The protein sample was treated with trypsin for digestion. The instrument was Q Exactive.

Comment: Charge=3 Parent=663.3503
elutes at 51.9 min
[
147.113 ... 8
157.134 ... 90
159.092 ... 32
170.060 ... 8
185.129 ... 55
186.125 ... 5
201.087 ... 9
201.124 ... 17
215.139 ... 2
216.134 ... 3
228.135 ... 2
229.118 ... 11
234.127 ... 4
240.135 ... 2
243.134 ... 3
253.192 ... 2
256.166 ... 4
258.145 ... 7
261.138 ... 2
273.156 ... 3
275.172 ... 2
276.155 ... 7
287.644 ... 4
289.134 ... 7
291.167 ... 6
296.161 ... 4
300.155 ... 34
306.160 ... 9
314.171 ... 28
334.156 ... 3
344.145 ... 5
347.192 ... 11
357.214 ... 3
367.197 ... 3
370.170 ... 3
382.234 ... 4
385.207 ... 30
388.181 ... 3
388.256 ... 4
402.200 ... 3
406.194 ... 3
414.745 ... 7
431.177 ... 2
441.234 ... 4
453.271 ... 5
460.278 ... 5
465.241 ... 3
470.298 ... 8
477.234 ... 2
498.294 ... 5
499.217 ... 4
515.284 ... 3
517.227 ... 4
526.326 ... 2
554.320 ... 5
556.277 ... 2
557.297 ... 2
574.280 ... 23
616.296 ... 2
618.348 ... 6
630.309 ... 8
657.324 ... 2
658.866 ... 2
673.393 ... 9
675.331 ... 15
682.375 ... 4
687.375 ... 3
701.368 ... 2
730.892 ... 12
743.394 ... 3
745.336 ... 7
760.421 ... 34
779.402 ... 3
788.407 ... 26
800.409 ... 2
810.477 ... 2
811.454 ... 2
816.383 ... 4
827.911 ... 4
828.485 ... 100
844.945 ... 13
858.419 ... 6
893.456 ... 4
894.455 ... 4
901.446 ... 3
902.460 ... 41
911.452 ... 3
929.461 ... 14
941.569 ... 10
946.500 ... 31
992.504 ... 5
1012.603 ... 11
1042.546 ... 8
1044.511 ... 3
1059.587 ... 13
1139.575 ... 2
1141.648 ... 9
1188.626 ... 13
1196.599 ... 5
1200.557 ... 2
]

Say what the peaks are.
y1 at 147.113, a2 at 157.134, imm. W at 159.092, b2 at 185.129, internal-GK at 186.125, internal-AE at 201.087, internal-LD-CO at 201.124, internal-EI-CO at 215.139, internal-NL at 228.135, internal-LD at 229.118, internal-EI at 243.134, y2-H2O at 258.145, internal-SGK at 273.156, y2 at 276.155, b3 at 300.155, internal-DID at 344.145, y3 at 347.192, internal-DSGK at 388.181, internal-SGKE at 402.200, internal-DIDS at 431.177, y4 at 460.278, y5-NH3 at 557.297, y11^2 at 658.866, y6 at 673.393, y12^2 at 687.375, y13^2 at 730.892, y7-NH3 at 743.394, y7 at 760.421, y14-H2O^2 at 779.402, y14^2 at 788.407, b8 at 800.409, y15^2 at 844.945, y16-H2O^2 at 893.456, y16^2 at 902.460, b9-H2O at 911.452, b9 at 929.461, y8 at 946.500, b10 at 1042.546, y9 at 1059.587, y10 at 1188.626

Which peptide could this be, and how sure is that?
ALDIDSGKEIWSVNLAEK, 0.99
Another precursor seems to contribute: ALEALPLTELQK, 2+, precursor 663.39. Ions: y2 at 275.172, b3 at 314.171, b4 at 385.207, y3 at 388.256, b5 at 498.294, y5 at 618.348, y7 at 828.485, y8 at 941.569, y9 at 1012.603, y10 at 1141.648